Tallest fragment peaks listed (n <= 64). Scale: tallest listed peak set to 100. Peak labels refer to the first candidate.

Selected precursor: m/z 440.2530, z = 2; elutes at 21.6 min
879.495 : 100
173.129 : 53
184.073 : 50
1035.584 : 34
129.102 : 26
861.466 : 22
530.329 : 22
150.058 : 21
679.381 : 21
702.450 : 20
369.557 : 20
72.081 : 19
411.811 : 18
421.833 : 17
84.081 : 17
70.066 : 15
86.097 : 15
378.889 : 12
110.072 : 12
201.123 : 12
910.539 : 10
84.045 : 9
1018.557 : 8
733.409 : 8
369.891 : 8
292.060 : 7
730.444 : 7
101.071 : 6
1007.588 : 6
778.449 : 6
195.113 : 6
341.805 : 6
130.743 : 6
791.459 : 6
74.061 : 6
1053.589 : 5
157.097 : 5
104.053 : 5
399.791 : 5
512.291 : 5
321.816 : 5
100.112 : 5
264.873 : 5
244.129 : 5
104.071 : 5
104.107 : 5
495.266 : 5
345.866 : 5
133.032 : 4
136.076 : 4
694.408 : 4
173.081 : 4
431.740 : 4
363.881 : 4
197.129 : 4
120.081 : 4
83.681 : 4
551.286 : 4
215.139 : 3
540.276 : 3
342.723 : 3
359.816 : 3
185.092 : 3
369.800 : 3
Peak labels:
879.495 → parent
173.129 → a2
150.058 → y1
679.381 → y6
702.450 → a7
72.081 → V immonium
84.081 → K-NH3 immonium
201.123 → b2
730.444 → b7
778.449 → y7
74.061 → a1
104.053 → M immonium
431.740 → parent-NH3 2+
551.286 → y5
Possible identities:
1) TVKKSSVM | 95%
Mods: none
Precursor mass error: +2.2 ppm
Intensity explained: 39%
Bond coverage: 4 of 7
Protein match: Lamin-B2 (LMNB2, Q03252)
Organism: Homo sapiens
Order not fixed by the main ion series: K4-V7

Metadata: Sample origin: Homo sapiens. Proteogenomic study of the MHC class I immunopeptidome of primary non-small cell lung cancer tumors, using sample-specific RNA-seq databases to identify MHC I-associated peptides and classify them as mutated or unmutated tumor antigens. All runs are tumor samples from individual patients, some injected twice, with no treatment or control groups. Peptides analyzed as is, no protease digest. For these measurements the instrument was orbitrap.